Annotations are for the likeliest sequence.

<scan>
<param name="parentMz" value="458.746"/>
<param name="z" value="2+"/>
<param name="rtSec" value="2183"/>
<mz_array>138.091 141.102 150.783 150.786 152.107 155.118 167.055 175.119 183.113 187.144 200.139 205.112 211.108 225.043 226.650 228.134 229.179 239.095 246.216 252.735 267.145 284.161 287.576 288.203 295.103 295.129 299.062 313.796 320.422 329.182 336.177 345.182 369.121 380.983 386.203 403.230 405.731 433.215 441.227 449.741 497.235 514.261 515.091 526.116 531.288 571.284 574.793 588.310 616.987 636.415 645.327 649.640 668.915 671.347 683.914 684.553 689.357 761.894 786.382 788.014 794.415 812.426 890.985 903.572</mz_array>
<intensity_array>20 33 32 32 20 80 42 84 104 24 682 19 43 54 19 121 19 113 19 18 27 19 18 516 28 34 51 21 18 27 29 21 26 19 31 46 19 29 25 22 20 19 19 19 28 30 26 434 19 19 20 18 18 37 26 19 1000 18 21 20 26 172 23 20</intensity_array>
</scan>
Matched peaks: 175.119 is y1 +R, 288.203 is y2 +L, 403.230 is y3 +D, 531.288 is y4 +Q, 588.310 is y5 +G, 689.357 is y6 +T, 345.182 is y6 2+, 228.134 is b2 +NL, 329.182 is b3 +T, 386.203 is b4 +G, 514.261 is b5 +Q, 571.284 is y5-NH3, 671.347 is y6-H2O, 336.177 is y6-H2O 2+, 211.108 is b2-NH3, 497.235 is b5-NH3, 200.139 is a2, 449.741 is prec-H2O 2+
Rank 1: NLTGQDLR, 99%
Calculated monoisotopic mass: 915.4774 Da | Bonds covered: 6 of 7 | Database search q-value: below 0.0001 | Source protein: Uncharacterized protein (CHLRE_16g687300v5, A0A2K3CUL8) | Residues whose order the peaks leave open: N1-L2

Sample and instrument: Organism: Chlamydomonas reinhardtii. Experimental condition: material: soluble secretome of mating gametes; extract: SDS-PAGE gel slice, tryptic digest. Proteolysis was carried out with trypsin. These spectra were measured on Orbitrap Fusion.